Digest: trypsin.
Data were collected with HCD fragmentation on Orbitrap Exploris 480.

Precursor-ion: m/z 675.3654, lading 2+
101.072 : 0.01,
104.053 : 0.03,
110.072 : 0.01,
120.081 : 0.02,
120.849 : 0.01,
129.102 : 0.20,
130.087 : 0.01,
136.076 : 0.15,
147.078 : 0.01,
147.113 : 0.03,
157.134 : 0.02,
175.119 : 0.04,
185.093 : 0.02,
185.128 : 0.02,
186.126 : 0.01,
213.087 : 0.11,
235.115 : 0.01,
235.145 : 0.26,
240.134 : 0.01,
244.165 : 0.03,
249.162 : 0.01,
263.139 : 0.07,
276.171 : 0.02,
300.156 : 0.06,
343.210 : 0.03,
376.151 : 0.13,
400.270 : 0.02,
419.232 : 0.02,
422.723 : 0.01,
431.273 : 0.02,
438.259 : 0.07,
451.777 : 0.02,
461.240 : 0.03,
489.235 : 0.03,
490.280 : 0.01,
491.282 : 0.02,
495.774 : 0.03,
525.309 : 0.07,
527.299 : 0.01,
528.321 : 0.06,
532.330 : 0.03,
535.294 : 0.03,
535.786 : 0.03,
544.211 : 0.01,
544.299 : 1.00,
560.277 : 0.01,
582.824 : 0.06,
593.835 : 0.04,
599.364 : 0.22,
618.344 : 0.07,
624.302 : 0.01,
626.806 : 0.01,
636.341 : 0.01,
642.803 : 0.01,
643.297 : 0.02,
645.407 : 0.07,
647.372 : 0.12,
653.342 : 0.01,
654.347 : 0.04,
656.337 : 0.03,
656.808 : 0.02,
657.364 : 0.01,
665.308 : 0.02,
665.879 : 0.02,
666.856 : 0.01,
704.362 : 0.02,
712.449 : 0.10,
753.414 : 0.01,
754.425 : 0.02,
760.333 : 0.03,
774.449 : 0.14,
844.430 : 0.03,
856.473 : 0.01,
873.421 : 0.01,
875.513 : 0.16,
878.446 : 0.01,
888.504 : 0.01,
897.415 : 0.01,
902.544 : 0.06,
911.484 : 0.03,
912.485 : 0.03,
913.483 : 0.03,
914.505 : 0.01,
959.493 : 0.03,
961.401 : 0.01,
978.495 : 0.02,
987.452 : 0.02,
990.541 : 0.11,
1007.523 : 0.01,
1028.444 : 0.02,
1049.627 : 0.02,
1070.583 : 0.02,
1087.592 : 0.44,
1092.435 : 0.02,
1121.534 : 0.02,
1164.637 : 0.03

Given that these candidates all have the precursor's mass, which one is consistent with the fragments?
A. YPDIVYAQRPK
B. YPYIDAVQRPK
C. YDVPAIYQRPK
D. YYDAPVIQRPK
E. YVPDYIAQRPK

It's E: YVPDYIAQRPK.

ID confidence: firm
Marked peaks: 101.072 = Imm-Q, 129.102 = y1-H2O, 130.087 = y1-NH3, 136.076 = Imm-Y, 147.113 = y1, 157.134 = int IA-CO, 185.093 = int PD-CO, 185.128 = int IA, 213.087 = int PD, 235.145 = a2, 244.165 = y2, 263.139 = b2, 376.151 = int PDY, 400.270 = y3, 438.259 = y7²⁺, 489.235 = int PDYI, 495.774 = y8²⁺, 528.321 = y4, 535.294 = y9-H2O²⁺, 535.786 = y9-NH3²⁺, 544.299 = y9²⁺, 593.835 = y10²⁺, 599.364 = y5, 666.856 = parent-NH3²⁺, 712.449 = y6, 875.513 = y7, 990.541 = y8, 1087.592 = y9